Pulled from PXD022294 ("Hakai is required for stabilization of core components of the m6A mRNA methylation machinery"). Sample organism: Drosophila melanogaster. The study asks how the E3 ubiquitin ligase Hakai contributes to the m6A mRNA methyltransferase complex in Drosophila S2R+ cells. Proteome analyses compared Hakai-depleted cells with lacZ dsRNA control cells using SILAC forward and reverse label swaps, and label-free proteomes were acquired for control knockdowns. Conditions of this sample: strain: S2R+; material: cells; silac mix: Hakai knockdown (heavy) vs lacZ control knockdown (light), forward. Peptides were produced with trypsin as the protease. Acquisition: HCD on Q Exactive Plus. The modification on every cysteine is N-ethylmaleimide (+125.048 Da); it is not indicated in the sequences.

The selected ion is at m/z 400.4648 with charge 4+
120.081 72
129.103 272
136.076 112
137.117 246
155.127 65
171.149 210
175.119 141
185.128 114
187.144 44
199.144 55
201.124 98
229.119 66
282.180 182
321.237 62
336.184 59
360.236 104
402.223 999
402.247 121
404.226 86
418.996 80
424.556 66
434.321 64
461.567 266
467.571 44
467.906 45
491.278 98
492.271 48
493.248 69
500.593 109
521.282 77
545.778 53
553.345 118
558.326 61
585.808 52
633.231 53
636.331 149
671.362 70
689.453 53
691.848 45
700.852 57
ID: VVETGKHDELMGKR 99%
Molecular formula: C67H115N21O22S
Precursor error: +3.4 ppm
Intensity explained: 27%
Bonds covered: 8 of 13
Measured neutral mass: 1597.830 Da
Order taken from the database: G5-K6, H7-L10, G12-K13
Peak annotations:
  171.149 a(2)
  175.119 y(1)
  199.144 b(2)
  360.236 y(3)
  424.556 y(11)^3
  467.571 y(12)^3
  467.906 y(12)^3+i
  491.278 y(4)
  493.248 y(8)^2
  500.593 y(13)^3
  545.778 b(10)-H2O^2
  585.808 y(10)^2
  636.331 y(11)^2
  691.848 y(12)-H2O^2
  700.852 y(12)^2